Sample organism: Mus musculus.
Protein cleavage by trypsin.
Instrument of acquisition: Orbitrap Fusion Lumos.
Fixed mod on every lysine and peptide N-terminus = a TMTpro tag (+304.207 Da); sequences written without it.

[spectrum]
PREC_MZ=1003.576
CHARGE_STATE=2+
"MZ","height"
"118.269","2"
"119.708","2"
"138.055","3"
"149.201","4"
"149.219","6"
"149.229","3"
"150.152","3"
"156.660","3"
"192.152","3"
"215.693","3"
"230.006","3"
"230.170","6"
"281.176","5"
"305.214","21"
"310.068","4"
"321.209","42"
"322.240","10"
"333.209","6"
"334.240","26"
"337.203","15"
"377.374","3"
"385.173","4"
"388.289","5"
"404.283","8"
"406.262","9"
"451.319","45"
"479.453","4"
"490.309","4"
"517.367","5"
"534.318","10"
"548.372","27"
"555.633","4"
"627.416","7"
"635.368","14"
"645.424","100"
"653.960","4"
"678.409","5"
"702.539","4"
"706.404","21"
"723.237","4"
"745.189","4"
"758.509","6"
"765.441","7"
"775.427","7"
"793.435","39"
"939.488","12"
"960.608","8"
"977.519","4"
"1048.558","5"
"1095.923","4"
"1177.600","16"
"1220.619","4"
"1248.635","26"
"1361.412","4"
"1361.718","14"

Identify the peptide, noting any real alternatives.
1. TGATASPSAEALPPK (almost certain, 99%)

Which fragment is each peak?
305.21 is intact tag; 385.17 is int PSAE; 406.26 is b1; 451.32 is y1; 534.32 is b3; 548.37 is y2; 627.42 is y3-H2O; 635.37 is b4; 645.42 is y3; 678.41 is a5; 706.40 is b5; 758.51 is y4; 765.44 is a6; 775.43 is b6-H2O; 793.44 is b6; 977.52 is b8; 1048.56 is b9; 1177.60 is b10; 1248.64 is b11; 1361.72 is b12

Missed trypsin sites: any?
No, none.

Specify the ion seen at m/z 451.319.
m/z 451.319, ion y1, the last residue (K), charge 1+.

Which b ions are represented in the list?
b1, b3, b4, b5, b6, b8, b9, b10, b11 and b12.

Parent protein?
A-kinase anchor protein 1, mitochondrial (Akap1, O08715), residues 373 to 387.